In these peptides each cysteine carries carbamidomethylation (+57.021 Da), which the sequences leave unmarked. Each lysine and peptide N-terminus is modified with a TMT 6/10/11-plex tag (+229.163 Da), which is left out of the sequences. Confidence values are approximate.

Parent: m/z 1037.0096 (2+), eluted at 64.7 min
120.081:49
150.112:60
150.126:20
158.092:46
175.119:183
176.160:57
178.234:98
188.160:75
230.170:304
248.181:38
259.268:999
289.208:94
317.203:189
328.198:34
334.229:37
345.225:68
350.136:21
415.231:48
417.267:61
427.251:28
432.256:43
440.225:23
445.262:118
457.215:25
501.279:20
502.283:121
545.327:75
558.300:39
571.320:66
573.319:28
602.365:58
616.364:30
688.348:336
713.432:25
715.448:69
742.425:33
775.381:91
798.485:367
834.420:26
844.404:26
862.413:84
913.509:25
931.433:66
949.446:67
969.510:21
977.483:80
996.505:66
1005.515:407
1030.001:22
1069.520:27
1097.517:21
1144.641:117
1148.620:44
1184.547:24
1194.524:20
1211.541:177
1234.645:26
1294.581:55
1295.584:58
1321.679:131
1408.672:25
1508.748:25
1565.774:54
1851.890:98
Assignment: SQGADSSSFDM(ox)IVASGLR - near certain
Modified residues: oxidation on M11; Error: -0.0 ppm; Bond coverage: 14 of 17; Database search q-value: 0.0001; Protein's organism: Bacillus subtilis; Precursor neutral mass: 2072.005 Da; Residues the ladder does not order: F9-D10, V13-A14, G16-L17
Assignments:
| m/z | ion |
|---|---|
| 120.081 | F immonium |
| 158.092 | y1-NH3 |
| 175.119 | y1 |
| 230.170 | intact tag |
| 289.208 | a1 |
| 317.203 | b1 |
| 328.198 | y3-NH3 |
| 345.225 | y3 |
| 350.136 | SFD internal |
| 415.231 | y4-NH3 |
| 417.267 | a2 |
| 427.251 | b2-H2O |
| 432.256 | y4 |
| 445.262 | b2 |
| 502.283 | b3 |
| 545.327 | a4 |
| 573.319 | b4 |
| 602.365 | y6 |
| 688.348 | b5 |
| 715.448 | y7 |
| 775.381 | b6 |
| 798.485 | y8-CH4SO |
| 834.420 | a7 |
| 844.404 | b7-H2O |
| 862.413 | b7 |
| 913.509 | y9-CH4SO |
| 931.433 | b8-H2O |
| 949.446 | b8 |
| 1194.524 | b10-NH3 |
| 1211.541 | b10 |
| 1234.645 | y12-CH4SO |
| 1294.581 | b11-CH4SO |
| 1295.584 | b11-CH4SO 13C |
| 1321.679 | y13-CH4SO |

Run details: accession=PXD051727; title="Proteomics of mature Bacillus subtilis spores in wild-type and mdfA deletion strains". Sampled organism(s): Bacillus subtilis PY79. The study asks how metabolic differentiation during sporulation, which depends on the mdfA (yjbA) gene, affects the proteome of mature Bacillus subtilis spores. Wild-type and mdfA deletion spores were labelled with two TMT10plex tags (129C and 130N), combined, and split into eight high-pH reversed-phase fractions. Conditions of this sample: strain: PY79; material: mature spores; extract: high pH reversed-phase peptide fraction; fraction: 4. The digest was prepared with trypsin. Acquisition was done on Orbitrap Fusion.